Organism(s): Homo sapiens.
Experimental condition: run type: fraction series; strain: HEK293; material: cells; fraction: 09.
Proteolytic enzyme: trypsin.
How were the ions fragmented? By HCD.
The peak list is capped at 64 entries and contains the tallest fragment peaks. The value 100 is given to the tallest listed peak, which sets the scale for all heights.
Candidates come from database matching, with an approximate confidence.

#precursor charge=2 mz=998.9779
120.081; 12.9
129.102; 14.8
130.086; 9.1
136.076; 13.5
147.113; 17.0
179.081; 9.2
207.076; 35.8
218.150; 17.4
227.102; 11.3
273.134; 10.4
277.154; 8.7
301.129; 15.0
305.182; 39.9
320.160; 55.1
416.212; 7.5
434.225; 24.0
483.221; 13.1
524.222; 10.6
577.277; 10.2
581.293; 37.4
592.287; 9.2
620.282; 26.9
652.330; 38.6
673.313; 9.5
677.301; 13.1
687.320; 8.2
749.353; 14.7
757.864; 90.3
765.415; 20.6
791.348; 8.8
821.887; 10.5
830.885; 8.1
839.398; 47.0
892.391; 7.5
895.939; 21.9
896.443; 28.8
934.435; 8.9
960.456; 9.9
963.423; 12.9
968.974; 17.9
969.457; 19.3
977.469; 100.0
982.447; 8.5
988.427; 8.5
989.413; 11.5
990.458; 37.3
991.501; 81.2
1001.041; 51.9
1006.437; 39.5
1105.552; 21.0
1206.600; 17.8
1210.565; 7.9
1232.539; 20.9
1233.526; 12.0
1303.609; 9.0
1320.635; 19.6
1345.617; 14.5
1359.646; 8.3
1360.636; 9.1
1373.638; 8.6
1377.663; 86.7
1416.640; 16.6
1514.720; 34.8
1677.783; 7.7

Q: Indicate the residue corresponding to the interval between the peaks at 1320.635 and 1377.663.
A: The interval measures 57.028 and matches glycine (G), residue mass 57.021.

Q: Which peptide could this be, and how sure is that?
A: (+43.01)-YLYHGNTNPELAFESAK
Assignment confidence: high

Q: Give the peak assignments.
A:
m/z 757.86: y14++
m/z 1377.66: y13
m/z 991.50: y9
m/z 320.16: b2
m/z 839.40: y15++
m/z 305.18: y3
m/z 1006.44: b8
m/z 652.33: y6
m/z 581.29: y5
m/z 990.46: precursor-NH3++
m/z 207.08: b1
m/z 1514.72: y14
m/z 896.44: y16++ isotope
m/z 620.28: b4
m/z 434.23: y4
m/z 895.94: y16++
m/z 1105.55: y10
m/z 1232.54: b10
m/z 765.42: y7
m/z 1320.64: y12
m/z 1206.60: y11
m/z 218.15: y2
m/z 147.11: y1
m/z 301.13: internal YH
m/z 129.10: y1-H2O
m/z 749.35: y14-NH3++
m/z 1345.62: b11
m/z 136.08: imm. Y
m/z 677.30: b5
m/z 483.22: b3
m/z 120.08: imm. F
m/z 989.41: b8-NH3
m/z 227.10: internal PE
m/z 273.13: internal YH-CO
m/z 673.31: b11++
m/z 179.08: a1
m/z 592.29: a4
m/z 1360.64: y13-NH3
m/z 130.09: y1-NH3
m/z 1303.61: y12-NH3
m/z 791.35: b6
m/z 277.15: internal LY
m/z 988.43: b8-H2O
m/z 1359.65: y13-H2O
m/z 830.89: y15-NH3++
m/z 1677.78: y15
m/z 416.21: y4-H2O
m/z 892.39: b7

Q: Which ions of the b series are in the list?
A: b1, b2, b3, b4, b5, b6, b7, b8, b10 and b11.